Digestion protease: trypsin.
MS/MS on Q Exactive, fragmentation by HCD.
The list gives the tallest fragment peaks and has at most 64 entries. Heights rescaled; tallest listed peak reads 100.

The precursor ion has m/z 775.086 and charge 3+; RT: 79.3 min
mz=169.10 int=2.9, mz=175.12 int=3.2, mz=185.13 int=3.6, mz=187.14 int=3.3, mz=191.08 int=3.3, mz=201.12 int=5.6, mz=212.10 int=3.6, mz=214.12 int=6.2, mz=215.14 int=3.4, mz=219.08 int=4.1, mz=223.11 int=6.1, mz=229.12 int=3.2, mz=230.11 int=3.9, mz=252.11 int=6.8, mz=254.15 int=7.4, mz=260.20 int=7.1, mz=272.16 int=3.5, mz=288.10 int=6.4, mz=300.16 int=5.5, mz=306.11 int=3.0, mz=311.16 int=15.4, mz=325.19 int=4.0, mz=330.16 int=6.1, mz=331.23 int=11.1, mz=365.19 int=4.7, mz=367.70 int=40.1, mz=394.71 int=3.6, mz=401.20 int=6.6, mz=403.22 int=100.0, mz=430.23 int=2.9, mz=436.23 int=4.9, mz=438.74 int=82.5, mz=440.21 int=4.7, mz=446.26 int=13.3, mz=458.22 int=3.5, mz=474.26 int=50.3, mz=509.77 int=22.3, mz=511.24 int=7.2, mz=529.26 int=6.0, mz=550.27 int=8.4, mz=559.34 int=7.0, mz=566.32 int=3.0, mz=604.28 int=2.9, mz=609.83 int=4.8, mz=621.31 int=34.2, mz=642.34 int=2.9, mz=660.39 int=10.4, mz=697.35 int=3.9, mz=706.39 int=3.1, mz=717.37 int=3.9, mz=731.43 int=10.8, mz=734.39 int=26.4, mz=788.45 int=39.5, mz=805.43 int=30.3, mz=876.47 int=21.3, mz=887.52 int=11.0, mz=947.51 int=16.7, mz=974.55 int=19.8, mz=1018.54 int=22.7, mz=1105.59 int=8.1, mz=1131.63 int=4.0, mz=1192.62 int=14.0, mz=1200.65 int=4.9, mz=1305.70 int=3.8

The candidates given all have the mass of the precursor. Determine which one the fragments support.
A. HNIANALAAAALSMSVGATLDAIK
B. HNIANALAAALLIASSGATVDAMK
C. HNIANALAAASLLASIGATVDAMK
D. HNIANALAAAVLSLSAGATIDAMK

A, HNIANALAAAALSMSVGATLDAIK. Totals of matched b and y ions: 31 for A, 14 for B, 14 for C and 14 for D.

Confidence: very strong
Interpreted peaks: [(185.13, "IA internal"), (187.14, "TL-CO internal"), (191.08, "SM-CO internal"), (201.12, "LS internal"), (212.10, "GAT-H2O internal"), (214.12, "AAA internal"), (215.14, "TL internal"), (219.08, "SM internal"), (229.12, "LD internal"), (230.11, "GAT internal"), (252.11, "b2"), (254.15, "ALS-H2O internal"), (260.20, "y2"), (272.16, "ALS internal"), (288.10, "SMS-H2O internal"), (300.16, "LDA internal"), (306.11, "SMS internal"), (311.16, "b6 2+"), (330.16, "TLD internal"), (331.23, "y3"), (365.19, "b3"), (367.70, "b7 2+"), (394.71, "b8-NH3 2+"), (401.20, "ATLD internal"), (403.22, "b8 2+"), (436.23, "b4"), (438.74, "b9 2+"), (446.26, "y4"), (474.26, "b10 2+"), (509.77, "b11 2+"), (550.27, "b5"), (559.34, "y5"), (566.32, "b12 2+"), (604.28, "b6-NH3"), (609.83, "b13 2+"), (621.31, "b6"), (660.39, "y6"), (706.39, "a7"), (717.37, "b7-NH3"), (731.43, "y7"), (734.39, "b7"), (788.45, "y8"), (805.43, "b8"), (876.47, "b9"), (887.52, "y9"), (947.51, "b10"), (974.55, "y10"), (1018.54, "b11"), (1105.59, "y11"), (1131.63, "b12"), (1192.62, "y12"), (1200.65, "b13-H2O"), (1305.70, "y13")]